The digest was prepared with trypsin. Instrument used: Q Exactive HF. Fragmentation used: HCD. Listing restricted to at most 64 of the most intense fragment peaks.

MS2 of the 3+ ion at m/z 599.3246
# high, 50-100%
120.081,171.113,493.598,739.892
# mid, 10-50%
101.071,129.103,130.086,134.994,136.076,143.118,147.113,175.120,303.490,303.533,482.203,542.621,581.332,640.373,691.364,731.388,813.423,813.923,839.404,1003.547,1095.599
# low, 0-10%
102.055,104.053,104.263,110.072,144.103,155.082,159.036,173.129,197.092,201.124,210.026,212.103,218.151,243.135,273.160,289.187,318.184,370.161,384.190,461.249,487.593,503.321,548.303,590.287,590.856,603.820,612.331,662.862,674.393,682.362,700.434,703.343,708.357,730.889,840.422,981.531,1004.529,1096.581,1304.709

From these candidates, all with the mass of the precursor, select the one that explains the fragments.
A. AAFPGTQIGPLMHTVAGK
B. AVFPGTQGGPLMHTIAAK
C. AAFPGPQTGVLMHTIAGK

Choice B (AVFPGTQGGPLMHTIAAK).

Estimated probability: 0.99
Peak identities:
120.081,F immonium
739.892,y15(2+)
493.598,y15(3+)
171.113,b2
143.118,a2
129.103,y1-H2O
542.621,y16(3+)
147.113,y1
130.086,y1-NH3
731.388,y15-NH3(2+)
813.923,y16(2+) M+1
1095.599,y11
691.364,y14(2+)
813.423,y16(2+)
640.373,y6
101.071,Q immonium
730.889,y15-H2O(2+)
218.151,y2
289.187,y3
110.072,H immonium
548.303,y11(2+)
384.190,int PGTQ
603.820,y12-NH3(2+)
318.184,b3
201.124,y2-NH3
104.053,M immonium
503.321,y5
155.082,int PG
682.362,y14-H2O(2+)
662.862,y13(2+)
212.103,int GGP
612.331,y12(2+)